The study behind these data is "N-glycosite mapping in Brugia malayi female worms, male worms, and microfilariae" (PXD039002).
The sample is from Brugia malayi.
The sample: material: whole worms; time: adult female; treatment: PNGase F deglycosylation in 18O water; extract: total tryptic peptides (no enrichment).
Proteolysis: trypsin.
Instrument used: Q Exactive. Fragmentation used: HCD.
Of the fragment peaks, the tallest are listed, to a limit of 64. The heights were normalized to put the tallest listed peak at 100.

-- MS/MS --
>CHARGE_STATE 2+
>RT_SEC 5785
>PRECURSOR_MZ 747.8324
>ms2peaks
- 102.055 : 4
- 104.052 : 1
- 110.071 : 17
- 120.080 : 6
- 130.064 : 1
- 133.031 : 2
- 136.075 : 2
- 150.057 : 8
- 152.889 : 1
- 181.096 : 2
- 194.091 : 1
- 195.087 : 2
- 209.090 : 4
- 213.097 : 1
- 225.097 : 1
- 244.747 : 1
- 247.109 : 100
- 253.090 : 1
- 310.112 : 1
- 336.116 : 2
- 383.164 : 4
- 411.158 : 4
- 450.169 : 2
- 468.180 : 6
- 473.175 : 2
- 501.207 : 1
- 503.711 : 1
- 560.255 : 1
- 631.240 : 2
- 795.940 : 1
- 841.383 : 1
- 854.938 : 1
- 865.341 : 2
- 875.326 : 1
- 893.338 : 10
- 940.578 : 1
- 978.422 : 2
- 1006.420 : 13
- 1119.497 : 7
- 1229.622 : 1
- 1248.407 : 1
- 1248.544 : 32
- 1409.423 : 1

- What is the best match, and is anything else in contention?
  TGDHGYDFILEPM (99%)

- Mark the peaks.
  Imm-E: 102.055
Imm-M: 104.052
Imm-H: 110.071
Imm-F: 120.080
Imm-Y: 136.075
y1: 150.057
int(HG): 195.087
int(DH-CO): 225.097
y2: 247.109
int(DH): 253.090
int(GDH): 310.112
int(GYD): 336.116
a4: 383.164
b4: 411.158
b5-H2O: 450.169
b5: 468.180
int(DHGY): 473.175
b9++: 503.711
b10++: 560.255
b6: 631.240
a8: 865.341
b8-H2O: 875.326
b8: 893.338
a9: 978.422
b9: 1006.420
b10: 1119.497
b11: 1248.544